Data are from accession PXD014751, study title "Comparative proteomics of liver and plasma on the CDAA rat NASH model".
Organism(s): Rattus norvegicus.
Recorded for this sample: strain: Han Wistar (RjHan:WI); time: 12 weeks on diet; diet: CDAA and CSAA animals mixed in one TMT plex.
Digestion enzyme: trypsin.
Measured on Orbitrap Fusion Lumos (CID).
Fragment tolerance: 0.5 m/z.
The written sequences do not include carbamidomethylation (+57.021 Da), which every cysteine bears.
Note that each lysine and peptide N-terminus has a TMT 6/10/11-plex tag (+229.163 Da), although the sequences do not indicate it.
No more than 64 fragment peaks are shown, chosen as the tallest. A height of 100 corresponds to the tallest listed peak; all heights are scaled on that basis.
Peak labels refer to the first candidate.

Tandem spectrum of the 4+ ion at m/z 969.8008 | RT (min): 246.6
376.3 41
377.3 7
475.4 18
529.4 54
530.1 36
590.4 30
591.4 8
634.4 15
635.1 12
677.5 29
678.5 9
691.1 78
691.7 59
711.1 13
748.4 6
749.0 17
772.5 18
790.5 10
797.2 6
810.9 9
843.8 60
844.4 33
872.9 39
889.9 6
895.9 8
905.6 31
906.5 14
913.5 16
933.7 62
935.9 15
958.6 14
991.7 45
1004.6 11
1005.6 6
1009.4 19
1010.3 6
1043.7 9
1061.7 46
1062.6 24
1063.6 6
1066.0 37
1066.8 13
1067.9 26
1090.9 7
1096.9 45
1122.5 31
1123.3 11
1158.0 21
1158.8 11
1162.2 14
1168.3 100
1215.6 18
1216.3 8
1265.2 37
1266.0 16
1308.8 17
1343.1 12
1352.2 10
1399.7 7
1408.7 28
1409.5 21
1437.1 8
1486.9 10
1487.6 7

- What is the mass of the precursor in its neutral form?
  That works out to 3875.174 Da: (m/z − 1.00728) × 4.

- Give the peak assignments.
  376.3 → y1
475.4 → y2
590.4 → y3
677.5 → y4
790.5 → y5
905.6 → y6
1004.6 → y7
1061.7 → y8
529.4 → b6(2+)
634.4 → b8(2+)
691.1 → b9(2+)
797.2 → b11(2+)
935.9 → b14(2+)
1009.4 → b15(2+)
1066.0 → b16(2+)
1122.5 → b17(2+)
1158.0 → b18(2+)
1215.6 → b19(2+)
1265.2 → b20(2+)
1352.2 → b22(2+)
1408.7 → b23(2+)
1437.1 → b24(2+)
772.5 → y5-H2O
1043.7 → y8-H2O
377.3 → y1 M+1
591.4 → y3 M+1
678.5 → y4 M+1
906.5 → y6 M+1
1005.6 → y7 M+1
1062.6 → y8 M+1

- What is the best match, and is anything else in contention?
    NSVGLKPIIPDGGYFIIADVSSLGVDLSDVK (0.99)

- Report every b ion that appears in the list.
  b6, b8, b9, b11, b14, b15, b16, b17, b18, b19, b20, b22, b23 and b24.

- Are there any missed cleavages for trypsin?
  Zero.

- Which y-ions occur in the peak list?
  y1, y2, y3, y4, y5, y6, y7 and y8.